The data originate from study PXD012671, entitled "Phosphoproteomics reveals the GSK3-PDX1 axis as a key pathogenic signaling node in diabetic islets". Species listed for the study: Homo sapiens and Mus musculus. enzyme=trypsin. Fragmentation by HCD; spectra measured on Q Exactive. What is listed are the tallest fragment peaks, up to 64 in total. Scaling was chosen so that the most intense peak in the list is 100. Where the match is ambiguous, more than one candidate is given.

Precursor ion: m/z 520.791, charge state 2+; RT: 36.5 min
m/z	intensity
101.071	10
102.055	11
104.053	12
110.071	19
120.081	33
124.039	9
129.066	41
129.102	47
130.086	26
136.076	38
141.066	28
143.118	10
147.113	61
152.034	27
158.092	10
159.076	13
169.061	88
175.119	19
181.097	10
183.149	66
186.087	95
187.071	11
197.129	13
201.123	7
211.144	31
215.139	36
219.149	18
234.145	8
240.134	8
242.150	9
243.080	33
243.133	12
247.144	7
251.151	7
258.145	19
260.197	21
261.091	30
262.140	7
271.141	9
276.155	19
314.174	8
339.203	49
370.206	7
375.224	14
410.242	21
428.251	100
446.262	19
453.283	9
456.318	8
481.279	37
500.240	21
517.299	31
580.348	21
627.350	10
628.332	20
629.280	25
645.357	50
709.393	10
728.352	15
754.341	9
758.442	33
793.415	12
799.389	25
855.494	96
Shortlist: {"GQPLQAAVEK": "99%"}
PTMs: none; Formula: C45H77N13O15; Theoretical neutral mass: 1039.5662 Da; Matched intensity: 63%; Bonds covered: 8 of 9; From protein: Glutamate-rich protein 5 (ERICH5, Q6P6B1); Location: 158-167; Organism: Homo sapiens
Fragment assignments: 101.071 [immonium Q] | 102.055 [immonium E] | 129.102 [y_1-H2O] | 130.086 [y_1-NH3] | 147.113 [y_1] | 158.092 [a_2] | 169.061 [b_2-NH3] | 183.149 [internal-PL-CO] | 186.087 [b_2] | 211.144 [internal-PL] | 242.150 [internal-LQ] | 258.145 [y_2-H2O] | 271.141 [internal-QAA] | 276.155 [y_2] | 314.174 [y_6-H2O^2] | 339.203 [internal-QPL] | 370.206 [internal-QAAV] | 375.224 [y_3] | 410.242 [internal-PLQA] | 428.251 [y_8^2] | 446.262 [y_4] | 481.279 [internal-PLQAA] | 517.299 [y_5] | 580.348 [internal-PLQAAV] | 627.350 [y_6-H2O] | 628.332 [y_6-NH3] | 645.357 [y_6] | 758.442 [y_7] | 855.494 [y_8]